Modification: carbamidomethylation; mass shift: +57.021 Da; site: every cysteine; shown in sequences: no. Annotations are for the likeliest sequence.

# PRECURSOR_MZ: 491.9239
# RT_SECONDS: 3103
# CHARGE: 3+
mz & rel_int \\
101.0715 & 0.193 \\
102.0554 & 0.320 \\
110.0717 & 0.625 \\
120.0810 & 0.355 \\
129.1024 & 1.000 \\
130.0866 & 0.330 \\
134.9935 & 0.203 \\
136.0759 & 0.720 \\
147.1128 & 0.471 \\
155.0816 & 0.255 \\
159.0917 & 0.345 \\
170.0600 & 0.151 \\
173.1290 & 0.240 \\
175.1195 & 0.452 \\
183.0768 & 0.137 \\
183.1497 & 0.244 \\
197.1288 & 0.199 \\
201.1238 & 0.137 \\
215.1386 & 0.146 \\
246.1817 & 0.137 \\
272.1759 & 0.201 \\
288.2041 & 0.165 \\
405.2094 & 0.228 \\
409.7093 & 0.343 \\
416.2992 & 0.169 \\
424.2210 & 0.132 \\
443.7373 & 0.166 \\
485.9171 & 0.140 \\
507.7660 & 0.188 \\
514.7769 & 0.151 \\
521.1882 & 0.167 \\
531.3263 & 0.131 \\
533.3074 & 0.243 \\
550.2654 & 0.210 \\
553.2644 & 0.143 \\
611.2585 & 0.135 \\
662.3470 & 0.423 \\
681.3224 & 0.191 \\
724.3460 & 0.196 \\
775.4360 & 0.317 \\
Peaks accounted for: 175.1195 (y1) | 405.2094 (y3) | 533.3074 (y4) | 662.3470 (y5) | 775.4360 (y6) | 443.7373 (y7-NH3++) | 507.7660 (y8-H2O++) | 183.0768 (b2-NH3) | 424.2210 (b4-H2O) | 553.2644 (b5-H2O) | 681.3224 (b6-H2O) | 101.0715 (a1) | 485.9171 (precursor-H2O+++) | 102.0554 (Imm-E)
Peptide: QAEIEQIEKTER (probable)
Modified residues: none
Elemental formula: C61H104N18O24
Error: +1.9 ppm
Explained intensity: 31%
Cleavages seen: 5 of 11
Neutral mass: 1472.750 Da
Stretches of unproven order: Q1-Q6, T10-E11

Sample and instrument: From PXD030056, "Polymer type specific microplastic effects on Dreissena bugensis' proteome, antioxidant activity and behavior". The analysed material came from Dreissena rostriformis bugensis. Sample details: material: digestive gland. Digest: trypsin. The instrument in this experiment was Q Exactive HF-X.